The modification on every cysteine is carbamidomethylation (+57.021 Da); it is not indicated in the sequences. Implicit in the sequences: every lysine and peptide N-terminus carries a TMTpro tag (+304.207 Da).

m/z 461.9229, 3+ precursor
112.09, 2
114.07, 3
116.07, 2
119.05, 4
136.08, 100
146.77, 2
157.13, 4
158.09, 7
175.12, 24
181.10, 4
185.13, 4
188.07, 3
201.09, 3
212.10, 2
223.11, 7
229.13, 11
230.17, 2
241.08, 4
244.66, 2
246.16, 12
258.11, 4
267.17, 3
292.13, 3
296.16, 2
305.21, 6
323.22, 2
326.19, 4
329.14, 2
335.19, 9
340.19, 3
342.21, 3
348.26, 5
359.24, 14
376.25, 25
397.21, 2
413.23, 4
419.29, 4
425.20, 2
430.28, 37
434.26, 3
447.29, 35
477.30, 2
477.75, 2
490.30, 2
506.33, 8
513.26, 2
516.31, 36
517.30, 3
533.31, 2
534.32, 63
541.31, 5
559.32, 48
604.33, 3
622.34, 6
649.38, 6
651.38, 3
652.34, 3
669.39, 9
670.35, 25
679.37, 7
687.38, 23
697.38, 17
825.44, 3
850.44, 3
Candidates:
- AASYQEALAR | 99%
Elemental formula: C54[13C]7H99N15[15N]2O19
Calculated mass: 1382.7479 Da
Matched intensity: 85%
Bonds covered: 9 of 9
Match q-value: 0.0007
Taxon: Homo sapiens
Termini: one end was not made by the enzyme
Fragment matches: 112.09 Imm-R-NH3, 136.08 Imm-Y, 157.13 internal AL-CO, 158.09 y_1-NH3, 175.12 y_1, 185.13 internal AL, 201.09 internal EA, 229.13 y_2-NH3, 246.16 y_2, 258.11 internal QE, 292.13 internal YQ, 305.21 intact tag, 329.14 internal QEA, 335.19 y_6-H2O(2+), 342.21 y_3-NH3, 348.26 a_1, 359.24 y_3, 376.25 b_1, 419.29 a_2, 430.28 y_4, 447.29 b_2, 506.33 a_3, 516.31 b_3-H2O, 534.32 b_3, 541.31 y_5-H2O, 559.32 y_5, 669.39 a_4, 670.35 y_6-NH3, 679.37 b_4-H2O, 687.38 y_6, 697.38 b_4, 825.44 b_5, 850.44 y_7

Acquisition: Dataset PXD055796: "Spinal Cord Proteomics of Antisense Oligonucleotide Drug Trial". The sample derives from Homo sapiens. Sample details: run type: fraction series; material: spinal cord tissue; extract: high-pH reversed-phase peptide fraction; fraction: 62. Protease used: trypsin. These are HCD spectra acquired on Orbitrap Astral.